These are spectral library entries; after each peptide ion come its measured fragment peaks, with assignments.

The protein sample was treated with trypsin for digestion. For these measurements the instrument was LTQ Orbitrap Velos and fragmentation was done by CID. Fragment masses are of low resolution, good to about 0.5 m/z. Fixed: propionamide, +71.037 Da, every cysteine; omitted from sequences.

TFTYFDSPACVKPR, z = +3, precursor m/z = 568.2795
221.02	8	a2
222.06	1	?
249.06	7	b2
272.14	1	?
332.08	1	?
350.10	2	?
421.41	2	y7++
451.68	1	?
464.85	11	y8++
466.04	1	?
467.35	2	?
473.75	2	?
479.78	53	y12-H2O+++ or b8++
485.60	3	?
495.25	5	b4-H2O
496.30	1	b4-H2O iso1
503.98	1	?
505.38	3	?
508.07	2	?
509.08	1	?
510.08	1	?
512.03	2	?
513.14	1	?
522.39	15	y9++
523.32	3	?
528.76	5	?
534.88	2	?
537.66	2	?
538.40	2	?
542.06	4	?
542.71	1	?
547.84	6	?
550.20	2	?
551.00	3	?
556.27	9	?
557.15	2	?
559.08	5	?
559.74	2	?
595.97	34	y10++
596.74	4	?
642.32	2	b5-H2O
677.54	28	y11++
678.31	4	?
719.07	6	?
719.92	1	?
728.07	100	y12++
728.85	15	?
731.65	3	?
737.69	1	?
757.25	1	?
766.58	1	?
801.64	1	?
907.48	1	?
Assignment confidence: confident